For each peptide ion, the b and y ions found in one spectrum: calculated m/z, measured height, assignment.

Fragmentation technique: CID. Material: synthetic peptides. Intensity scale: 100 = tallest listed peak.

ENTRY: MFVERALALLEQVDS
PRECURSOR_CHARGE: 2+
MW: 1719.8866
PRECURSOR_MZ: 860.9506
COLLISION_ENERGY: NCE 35
ProductMz,rel_int [%],ion
279.116,1,b2+
320.145,2,y3+
378.185,2,b3+
424.228,2,b7++
448.204,17,y4+
507.227,4,b4+
516.289,8,b9++
577.246,20,y5+
637.352,14,b11++
663.328,10,b5+
672.362,13,y12++
690.330,47,y6+
701.382,30,b12++
734.365,12,b6+
750.916,53,b13++
795.430,7,y14++
803.415,34,y7+
808.429,89,b14++
847.449,57,b7+
874.452,13,y8+
918.487,52,b8+
987.536,7,y9+
1031.571,100,b9+
1058.573,4,y10+
1144.655,84,b10+
1214.674,3,y11+
1273.697,28,b11+
1343.717,3,y12+
1401.756,9,b12+
1442.785,1,y13+
1500.824,1,b13+
1589.853,1,y14+

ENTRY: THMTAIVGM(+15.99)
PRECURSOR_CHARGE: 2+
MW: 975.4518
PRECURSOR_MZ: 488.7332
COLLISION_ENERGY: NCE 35
ProductMz,rel_int [%],ion
166.053,25,y1+
223.075,59,y2+
236.105,1,b4++
239.114,2,b2+
322.143,87,y3+
328.165,1,b6++
370.154,2,b3+
377.699,1,b7++
406.210,6,b8++
435.227,11,y4+
438.209,3,y8++
471.202,17,b4+
506.264,3,y5+
542.239,9,b5+
607.312,2,y6+
655.323,93,b6+
738.352,2,y7+
754.392,100,b7+
811.413,36,b8+

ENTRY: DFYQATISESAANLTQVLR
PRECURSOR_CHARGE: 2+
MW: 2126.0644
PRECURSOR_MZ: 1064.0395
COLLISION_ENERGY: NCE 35
ProductMz,rel_int [%],ion
387.271,18,y3+
515.330,19,y4+
616.378,25,y5+
625.262,7,b5+
726.309,20,b6+
729.462,26,y6+
787.431,8,y15++
843.505,54,y7+
851.460,8,y16++
914.542,44,y8+
932.992,5,y17++
985.579,50,y9+
1006.526,5,y18++
1055.468,11,b9+
1072.611,24,y10+
1142.500,12,b10+
1213.537,6,b11+
1284.574,25,b12+
1288.686,100,y12+
1398.617,11,b13+
1401.770,15,y13+
1502.817,14,y14+
1511.701,38,b14+
1573.854,2,y15+
1612.749,25,b15+
1740.807,32,b16+
1839.876,15,b17+
1952.960,35,b18+

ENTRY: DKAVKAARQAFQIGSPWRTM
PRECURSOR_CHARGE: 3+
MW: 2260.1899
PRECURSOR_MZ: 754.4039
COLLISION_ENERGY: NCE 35
ProductMz,rel_int [%],ion
244.129,2,b2+
251.106,1,y2+
297.147,7,y4++
307.187,1,b6++
315.166,5,b3+
345.673,4,y5++
389.189,1,y6++
407.207,2,y3+
414.235,10,b4+
420.756,1,b8++
474.242,1,y8++
484.785,2,b9++
520.304,6,b10++
538.271,3,y9++
542.330,5,b5+
593.286,6,y4+
593.838,16,b11++
611.805,2,y10++
613.367,6,b6+
647.324,23,y11++
657.867,30,b12++
684.404,7,b7+
690.339,38,y5+
711.353,5,y12++
714.410,62,b13++
742.920,21,b14++
777.371,27,y6+
786.436,29,b15++
789.404,9,y13++
824.922,22,y14++
834.393,64,y7+
840.505,2,b8+
860.441,83,y15++
924.489,100,y16++
947.477,26,y8+
968.564,1,b9+
974.023,74,y17++
1009.541,83,y18++
1039.601,4,b10+
1056.577,4,b19++
1073.589,2,y19++
1075.535,11,y9+
1186.669,4,b11+
1222.604,5,y10+
1293.641,1,y11+
1314.728,2,b12+
1421.699,1,y12+
1427.812,1,b13+
1571.865,1,b15+

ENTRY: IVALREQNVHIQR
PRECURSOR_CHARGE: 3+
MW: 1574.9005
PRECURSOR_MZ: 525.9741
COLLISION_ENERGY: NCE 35
ProductMz,rel_int [%],ion
152.092,1,y2++
175.119,2,y1+
213.160,4,b2+
277.164,2,y4++
277.195,2,b5++
284.197,1,b3+
303.178,2,y2+
326.698,1,y5++
383.720,1,y6++
397.281,1,b4+
405.745,7,b7++
416.262,5,y3+
447.749,1,y7++
512.270,2,y8++
512.301,2,b9++
553.320,9,y4+
553.382,9,b5+
580.830,5,b10++
590.321,4,y9++
637.372,2,b11++
646.863,15,y10++
652.389,2,y5+
682.381,100,y11++
682.425,100,b6+
701.402,2,b12++
731.916,21,y12++
766.432,1,y6+
810.483,1,b7+
894.490,1,y7+
924.526,2,b8+
1023.533,2,y8+
1023.595,2,b9+
1273.738,1,b11+

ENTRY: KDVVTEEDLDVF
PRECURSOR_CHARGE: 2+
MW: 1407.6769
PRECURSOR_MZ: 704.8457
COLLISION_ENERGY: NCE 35
ProductMz,rel_int [%],ion
244.129,1,b2+
265.155,4,y2+
343.198,2,b3+
380.182,1,y3+
401.203,1,b7++
442.266,16,b4+
458.717,1,b8++
493.266,2,y4+
515.259,1,b9++
543.314,8,b5+
572.772,36,b10++
608.293,38,y5+
622.306,100,b11++
672.356,10,b6+
737.335,4,y6+
801.399,8,b7+
866.378,4,y7+
916.426,4,b8+
967.425,9,y8+
1029.510,11,b9+
1066.494,2,y9+
1144.537,44,b10+
1165.562,1,y10+
1243.605,18,b11+
1280.589,1,y11+

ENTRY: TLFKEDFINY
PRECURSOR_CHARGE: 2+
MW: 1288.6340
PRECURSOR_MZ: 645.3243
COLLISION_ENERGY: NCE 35
ProductMz,rel_int [%],ion
182.081,1,y1+
215.139,15,b2+
296.124,45,y2+
310.176,1,b5++
362.207,5,b3+
409.208,8,y3+
441.224,1,b7++
490.302,5,b4+
497.766,7,b8++
538.258,8,y8++
554.787,83,b9++
556.277,10,y4+
594.800,1,y9++
619.345,6,b5+
671.304,2,y5+
734.372,14,b6+
800.346,3,y6+
881.440,26,b7+
928.441,9,y7+
994.524,100,b8+
1075.510,55,y8+
1108.567,23,b9+
1188.594,1,y9+

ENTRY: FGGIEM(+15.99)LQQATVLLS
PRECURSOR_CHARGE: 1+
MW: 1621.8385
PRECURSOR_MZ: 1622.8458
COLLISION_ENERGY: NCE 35
ProductMz,rel_int [%],ion
504.245,1,b5+
532.334,1,y5+
603.371,1,y6+
651.281,2,b6+
731.430,1,y7+
764.365,4,b7+
859.488,2,y8+
892.423,6,b8+
972.572,1,y9+
1020.482,10,b9+
1091.519,21,b10+
1119.608,3,y10+
1192.567,13,b11+
1248.650,1,y11+
1291.635,79,b12+
1361.734,1,y12+
1404.719,62,b13+
1418.756,2,y13+
1475.777,1,y14+
1517.803,100,b14+

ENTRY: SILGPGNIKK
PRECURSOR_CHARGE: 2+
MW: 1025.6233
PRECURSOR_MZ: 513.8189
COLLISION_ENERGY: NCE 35
ProductMz,rel_int [%],ion
147.113,1,y1+
201.123,20,b2+
275.208,2,y2+
280.182,1,y5++
314.207,6,b3+
328.708,12,y6++
357.219,7,y7++
371.229,3,b4+
388.292,2,y3+
413.761,100,y8++
468.282,1,b5+
470.303,4,y9++
502.335,2,y4+
525.303,1,b6+
559.356,2,y5+
639.346,2,b7+
656.409,27,y6+
713.430,58,y7+
752.430,4,b8+
826.515,42,y8+
880.525,3,b9+
939.599,1,y9+